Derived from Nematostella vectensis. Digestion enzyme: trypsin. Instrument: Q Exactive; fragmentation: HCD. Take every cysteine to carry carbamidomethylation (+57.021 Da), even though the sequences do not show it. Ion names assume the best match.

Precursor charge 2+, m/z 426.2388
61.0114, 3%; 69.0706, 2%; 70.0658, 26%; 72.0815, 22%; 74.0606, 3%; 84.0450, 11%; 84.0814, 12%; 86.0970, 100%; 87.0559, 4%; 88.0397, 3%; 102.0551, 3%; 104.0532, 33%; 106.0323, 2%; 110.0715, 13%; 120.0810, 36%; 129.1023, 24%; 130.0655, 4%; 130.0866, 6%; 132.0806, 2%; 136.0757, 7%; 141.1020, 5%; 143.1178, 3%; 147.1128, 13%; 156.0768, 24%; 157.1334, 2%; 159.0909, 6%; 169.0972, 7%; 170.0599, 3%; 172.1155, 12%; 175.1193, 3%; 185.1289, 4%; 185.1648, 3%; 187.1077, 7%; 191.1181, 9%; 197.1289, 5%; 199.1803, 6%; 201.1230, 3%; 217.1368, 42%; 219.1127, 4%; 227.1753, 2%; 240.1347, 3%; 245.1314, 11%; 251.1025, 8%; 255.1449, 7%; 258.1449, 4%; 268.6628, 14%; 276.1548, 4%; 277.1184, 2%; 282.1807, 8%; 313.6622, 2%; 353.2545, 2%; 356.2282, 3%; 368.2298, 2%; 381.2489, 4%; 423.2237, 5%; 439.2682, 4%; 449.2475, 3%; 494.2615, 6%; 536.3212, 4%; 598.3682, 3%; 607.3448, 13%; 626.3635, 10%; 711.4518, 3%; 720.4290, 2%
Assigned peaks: y1 at 147.1128; y2 at 276.1548; y3 at 423.2237; y4 at 494.2615; y5 at 607.3448; y6 at 720.4290; b2 at 245.1314; y1-H2O at 129.1023; y1-NH3 at 130.0866; y2-H2O at 258.1449; a2 at 217.1368; internal-LA-CO at 157.1334; internal-LA at 185.1289; internal-AF-CO at 191.1181; internal-LL-CO at 199.1803; internal-AF at 219.1127; internal-LL at 227.1753; internal-FE at 277.1184; imm E-H2O at 84.0450; imm K-NH3 at 84.0814; imm L/I at 86.0970; imm E at 102.0551; imm M at 104.0532; imm F at 120.0810
Plausible peptides:
* MLLAFEK	99%
Modifications: none | Elemental formula: C40H66N8O10S | Theoretical neutral mass: 850.4623 Da | Precursor error: +0.9 ppm | Matched intensity: 58% | Cleavages seen: 6 of 6 | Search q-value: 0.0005 | Organism: Nematostella vectensis | Neutral mass: 850.463 Da